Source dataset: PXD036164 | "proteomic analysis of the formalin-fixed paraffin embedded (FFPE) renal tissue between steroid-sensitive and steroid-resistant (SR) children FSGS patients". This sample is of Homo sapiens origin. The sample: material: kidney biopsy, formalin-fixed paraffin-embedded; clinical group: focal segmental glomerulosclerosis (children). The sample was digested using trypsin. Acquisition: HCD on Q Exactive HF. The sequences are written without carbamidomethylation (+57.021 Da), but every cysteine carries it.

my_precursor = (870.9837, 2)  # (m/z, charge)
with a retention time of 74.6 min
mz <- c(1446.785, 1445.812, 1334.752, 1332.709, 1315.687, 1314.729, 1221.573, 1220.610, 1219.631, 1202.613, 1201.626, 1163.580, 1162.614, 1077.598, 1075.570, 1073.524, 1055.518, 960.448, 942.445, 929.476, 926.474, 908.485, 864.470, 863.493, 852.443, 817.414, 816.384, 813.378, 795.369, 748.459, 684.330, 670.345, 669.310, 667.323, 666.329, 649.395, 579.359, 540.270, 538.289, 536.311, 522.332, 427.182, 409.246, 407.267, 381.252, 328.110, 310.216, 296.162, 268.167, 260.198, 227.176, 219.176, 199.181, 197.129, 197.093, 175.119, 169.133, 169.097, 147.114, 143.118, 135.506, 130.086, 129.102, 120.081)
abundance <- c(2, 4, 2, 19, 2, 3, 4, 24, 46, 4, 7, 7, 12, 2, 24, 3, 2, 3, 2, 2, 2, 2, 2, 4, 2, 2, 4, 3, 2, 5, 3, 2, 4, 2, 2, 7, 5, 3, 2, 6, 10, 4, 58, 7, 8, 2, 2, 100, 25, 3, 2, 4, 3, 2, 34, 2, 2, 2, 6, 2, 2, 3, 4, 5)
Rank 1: (fo)-APVILGSPDDVLEFLK (probable)
PTMs: formylation on the N-terminus
Molecular formula: C81H129N17O25
Error: +10.5 ppm
Intensity explained: 82%
Bond coverage: 13 of 15
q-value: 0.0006
Organism: Homo sapiens
Measured neutral mass: 1739.953 Da
Residues whose order the peaks leave open: A1-P2, P8-D9
Explained peaks:
m/z 147.114: y1
m/z 260.198: y2
m/z 407.267: y3
m/z 536.311: y4
m/z 649.395: y5
m/z 748.459: y6
m/z 863.493: y7
m/z 1075.570: y9
m/z 538.289: y9^2
m/z 1162.614: y10
m/z 1219.631: y11
m/z 1332.709: y12
m/z 1445.812: y13
m/z 197.093: b2
m/z 296.162: b3
m/z 409.246: b4
m/z 522.332: b5
m/z 579.359: b6
m/z 129.102: y1-H2O
m/z 130.086: y1-NH3
m/z 1201.626: y11-H2O
m/z 1202.613: y11-NH3
m/z 1315.687: y12-NH3
m/z 169.097: a2
m/z 268.167: a3
m/z 381.252: a4
m/z 169.133: int PV-CO
m/z 197.129: int PV
m/z 199.181: int IL-CO
m/z 227.176: int IL
m/z 310.216: int PVI
m/z 427.182: int PDDV
m/z 540.270: int PDDVL
m/z 669.310: int PDDVLE
m/z 120.081: imm F